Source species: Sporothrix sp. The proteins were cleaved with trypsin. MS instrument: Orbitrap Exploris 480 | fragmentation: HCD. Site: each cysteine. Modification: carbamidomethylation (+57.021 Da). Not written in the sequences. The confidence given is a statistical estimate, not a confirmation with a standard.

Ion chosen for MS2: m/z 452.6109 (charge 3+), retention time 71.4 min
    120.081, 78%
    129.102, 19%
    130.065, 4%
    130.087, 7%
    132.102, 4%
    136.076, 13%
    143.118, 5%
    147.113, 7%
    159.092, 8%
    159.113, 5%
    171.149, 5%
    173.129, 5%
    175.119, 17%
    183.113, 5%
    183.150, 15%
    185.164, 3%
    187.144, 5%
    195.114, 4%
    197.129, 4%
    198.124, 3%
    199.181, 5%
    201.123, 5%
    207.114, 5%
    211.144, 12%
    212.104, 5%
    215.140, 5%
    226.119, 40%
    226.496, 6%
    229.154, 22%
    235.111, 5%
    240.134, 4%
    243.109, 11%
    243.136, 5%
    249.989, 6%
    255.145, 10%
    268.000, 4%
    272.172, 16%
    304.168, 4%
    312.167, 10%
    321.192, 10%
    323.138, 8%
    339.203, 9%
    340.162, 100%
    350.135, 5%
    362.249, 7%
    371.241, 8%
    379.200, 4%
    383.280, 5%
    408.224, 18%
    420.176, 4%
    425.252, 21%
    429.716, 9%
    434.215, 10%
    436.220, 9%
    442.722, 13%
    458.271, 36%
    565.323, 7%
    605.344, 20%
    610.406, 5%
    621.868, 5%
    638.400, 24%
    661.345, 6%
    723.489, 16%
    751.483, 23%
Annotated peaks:
175.119: y1+ +R
272.172: y2+ +P
371.241: y3+ +V
458.271: y4+ +S
605.344: y5+ +F
565.323: y10++
621.868: y11++ +L
383.280: b3+ +ILR
638.400: b6+ +PTG
751.483: b7+ +L
255.145: y2-NH3+
199.181: a2+
610.406: a6+
723.489: a7+
120.081: F immonium
Peptide candidates:
1. ILRPTGLFSVPR 0.99
PTMs: none
Intensity explained: 35%
Cleavages seen: 9 of 11
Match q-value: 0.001
Stretches of unproven order: P4-G6